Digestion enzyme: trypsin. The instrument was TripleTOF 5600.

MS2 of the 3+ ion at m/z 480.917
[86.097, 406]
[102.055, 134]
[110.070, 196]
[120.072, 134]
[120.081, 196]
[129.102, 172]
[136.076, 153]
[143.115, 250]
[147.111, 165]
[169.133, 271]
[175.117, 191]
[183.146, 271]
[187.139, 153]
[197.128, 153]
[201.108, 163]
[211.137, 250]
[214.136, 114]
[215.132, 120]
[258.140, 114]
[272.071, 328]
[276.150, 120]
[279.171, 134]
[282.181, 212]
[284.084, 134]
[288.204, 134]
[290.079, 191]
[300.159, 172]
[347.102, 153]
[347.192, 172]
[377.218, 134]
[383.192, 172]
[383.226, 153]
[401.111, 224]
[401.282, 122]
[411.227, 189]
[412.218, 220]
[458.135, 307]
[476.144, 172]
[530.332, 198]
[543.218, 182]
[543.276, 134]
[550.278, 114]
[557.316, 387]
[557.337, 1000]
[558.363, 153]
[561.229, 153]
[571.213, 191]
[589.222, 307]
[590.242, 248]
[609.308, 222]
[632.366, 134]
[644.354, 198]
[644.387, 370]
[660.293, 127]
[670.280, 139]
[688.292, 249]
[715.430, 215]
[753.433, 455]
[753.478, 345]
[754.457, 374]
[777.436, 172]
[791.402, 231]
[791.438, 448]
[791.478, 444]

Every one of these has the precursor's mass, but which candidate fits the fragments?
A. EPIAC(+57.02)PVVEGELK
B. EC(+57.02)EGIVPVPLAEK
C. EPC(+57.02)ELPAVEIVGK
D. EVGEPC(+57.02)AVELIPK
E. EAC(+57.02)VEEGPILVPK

B, which is EC(+57.02)EGIVPVPLAEK. Ion types: b and y; matched: 2 for A, 9 for B, 3 for C, 1 for D and 2 for E.

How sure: firm, 99%
Fragment annotation:
- 86.10: imm. L/I
- 102.06: a1
- 129.10: y1-H2O
- 147.11: y1
- 258.14: y2-H2O
- 272.07: b2-H2O
- 276.15: y2
- 279.17: y5++
- 282.18: internal PLA
- 290.08: b2
- 347.10: internal C(+57.02)EG
- 347.19: y3
- 401.11: b3-H2O
- 458.14: b4-H2O
- 476.14: b4
- 557.34: y5
- 561.23: a5
- 571.21: b5-H2O
- 589.22: b5
- 670.28: b6-H2O
- 688.29: b6
- 753.43: y7